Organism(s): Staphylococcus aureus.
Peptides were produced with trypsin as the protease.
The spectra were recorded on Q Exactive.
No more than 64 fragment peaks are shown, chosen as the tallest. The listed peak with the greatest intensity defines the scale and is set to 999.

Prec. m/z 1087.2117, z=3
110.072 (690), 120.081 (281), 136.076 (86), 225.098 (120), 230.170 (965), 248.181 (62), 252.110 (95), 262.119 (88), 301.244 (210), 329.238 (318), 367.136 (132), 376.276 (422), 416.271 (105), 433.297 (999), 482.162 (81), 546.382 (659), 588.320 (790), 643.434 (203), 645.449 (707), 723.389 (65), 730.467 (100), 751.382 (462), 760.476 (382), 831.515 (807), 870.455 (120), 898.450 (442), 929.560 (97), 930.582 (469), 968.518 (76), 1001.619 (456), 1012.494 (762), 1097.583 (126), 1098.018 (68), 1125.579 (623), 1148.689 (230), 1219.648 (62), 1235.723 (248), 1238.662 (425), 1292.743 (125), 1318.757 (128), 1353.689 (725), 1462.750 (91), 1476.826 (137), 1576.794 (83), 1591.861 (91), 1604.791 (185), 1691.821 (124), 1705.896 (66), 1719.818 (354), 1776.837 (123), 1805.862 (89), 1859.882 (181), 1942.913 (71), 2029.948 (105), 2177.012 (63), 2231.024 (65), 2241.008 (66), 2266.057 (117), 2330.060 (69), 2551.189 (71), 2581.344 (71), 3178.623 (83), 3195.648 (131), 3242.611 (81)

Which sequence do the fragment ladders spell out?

Precursor: m/z 1087.2117; charge: 3+; neutral mass: 3258.613 Da.

With water plus a proton (19.018) as the starting point, the y ladder from the C-terminus reads:
y1 376.276: +357.258 = K(+229.16)
y2 433.297: +57.021 = G
y3 546.382: +113.085 = L/I
y4 645.449: +99.067 = V
y5 760.476: +115.027 = D
y6 831.515: +71.039 = A
y7 930.582: +99.067 = V
y8 1001.619: +71.037 = A
y9 1148.689: +147.070 = F
y10 1235.723: +87.034 = S
From the end of the y ladder to the whole peptide (MH+): 2023.90 = a stretch of undetermined residues

The b-ion series, read from the N-terminus, with a start of 1.007 (one proton):
b1 329.238: +328.231 = V with the terminal +229.16
b2 416.271: +87.033 = S
b4 588.320: +172.049 = possibly D + G
b5 751.382: +163.062 = Y
b6 898.450: +147.068 = F
b7 1012.494: +114.044 = N
b8 1125.579: +113.085 = L/I
b9 1238.662: +113.083 = L/I
b10 1353.689: +115.027 = D
b12 1604.791: +251.102 = possibly H + N
b13 1719.818: +115.027 = D
b14 1776.837: +57.019 = G
b 2330.060: +553.223 = a stretch of undetermined residues

Between the cleavages of b 1776.837 and y 1235.723, by the precursor mass: 248.07 = possibly M(+15.99) + T

Result: (tmt)-VS[gap 172.049]YFNLLD[gap 251.102]DG[gap 248.07]SFAVADVLGK(tmt), incomplete where a mass is shown. Read L as L or I.

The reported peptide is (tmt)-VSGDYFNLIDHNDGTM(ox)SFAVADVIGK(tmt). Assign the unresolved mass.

The gap of 172.049 is GD, calculated 172.048.
The gap of 251.102 is HN, calculated 251.102.
The gap of 248.07 is TM(ox), calculated 248.083.
The peptide's calculated mass is 3258.627 Da.

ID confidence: 99%
Identified fragments: y2 = 433.297 | cleaved tag = 230.170 | y6 = 831.515 | b4 = 588.320 | b7 = 1012.494 | b10 = 1353.689 | y4 = 645.449 | imm H = 110.072 | y3 = 546.382 | b8 = 1125.579 | y7 = 930.582 | b5 = 751.382 | y8 = 1001.619 | b6 = 898.450 | b9 = 1238.662 | y1 = 376.276 | y5 = 760.476 | b13 = 1719.818 | b1 = 329.238 | imm F = 120.081 | y10 = 1235.723 | y9 = 1148.689 | a1 = 301.244 | b12 = 1604.791 | b15-H2O = 1859.882 | y13-CH4SO = 1476.826 | internal-DHN = 367.136 | y11-CH4SO = 1318.757 | a8 = 1097.583 | a13 = 1691.821 | b14 = 1776.837 | a6 = 870.455 | b19-CH4SO = 2266.057 | b2 = 416.271 | internal-HN = 252.110 | y14-CH4SO = 1591.861 | internal-FN = 262.119 | imm Y = 136.076 | a12 = 1576.794 | internal-DHND = 482.162 | b22-CH4SO = 2551.189 | b19 = 2330.060 | y15-CH4SO = 1705.896 | b18-H2O = 2241.008 | a5 = 723.389